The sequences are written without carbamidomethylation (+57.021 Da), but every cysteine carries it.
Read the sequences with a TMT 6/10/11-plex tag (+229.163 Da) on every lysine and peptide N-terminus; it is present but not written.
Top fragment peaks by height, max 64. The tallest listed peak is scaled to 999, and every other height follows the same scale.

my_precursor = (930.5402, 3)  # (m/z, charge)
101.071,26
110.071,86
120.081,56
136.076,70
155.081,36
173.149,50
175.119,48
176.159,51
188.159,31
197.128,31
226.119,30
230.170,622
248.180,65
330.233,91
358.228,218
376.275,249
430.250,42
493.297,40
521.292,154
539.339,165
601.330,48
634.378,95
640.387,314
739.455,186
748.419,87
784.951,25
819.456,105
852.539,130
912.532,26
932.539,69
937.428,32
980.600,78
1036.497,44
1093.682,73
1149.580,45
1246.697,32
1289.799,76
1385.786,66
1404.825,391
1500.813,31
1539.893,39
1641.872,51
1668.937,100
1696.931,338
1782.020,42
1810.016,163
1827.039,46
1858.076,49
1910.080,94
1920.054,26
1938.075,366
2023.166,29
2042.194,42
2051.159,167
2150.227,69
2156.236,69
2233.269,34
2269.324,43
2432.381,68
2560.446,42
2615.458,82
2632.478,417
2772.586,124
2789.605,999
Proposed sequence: QYINAIKDYELQLVTYK, 0.99
PTMs: only the fixed ones
Theoretical neutral mass: 2788.5984 Da
Mass error: +0.1 ppm
Matched intensity: 79%
Bond coverage: 15 of 16
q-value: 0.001
Neutral mass: 2788.599 Da
Annotated peaks:
101.071  immonium Q
136.076  immonium Y
230.170  intact tag
330.233  a1
358.228  b1
376.275  y1
493.297  a2
521.292  b2
539.339  y2
634.378  b3
640.387  y3
739.455  y4
748.419  b4
819.456  b5
852.539  y5
932.539  b6
980.600  y6
1093.682  y7
1289.799  b7
1385.786  y9
1404.825  b8
1500.813  y10
1668.937  a10
1696.931  b10
1782.020  a11
1810.016  b11
1858.076  y11
1910.080  a12
1920.054  b12-H2O
1938.075  b12
2023.166  a13
2042.194  y13
2051.159  b13
2150.227  b14
2156.236  y14
2233.269  b15-H2O
2269.324  y15
2432.381  y16
2789.605  precursor

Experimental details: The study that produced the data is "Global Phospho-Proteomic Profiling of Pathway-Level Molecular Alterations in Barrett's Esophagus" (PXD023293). Source organism: Homo sapiens. Experimental condition: material: esophageal biopsy; multiplexed: Barrett's esophagus, paired adjacent normal and non-Barrett's control biopsies. Digestion of the proteins employed trypsin. Note that the instrument was Q Exactive HF-X. Fragment peaks have been charge-reduced to 1+ wherever their charge could be determined.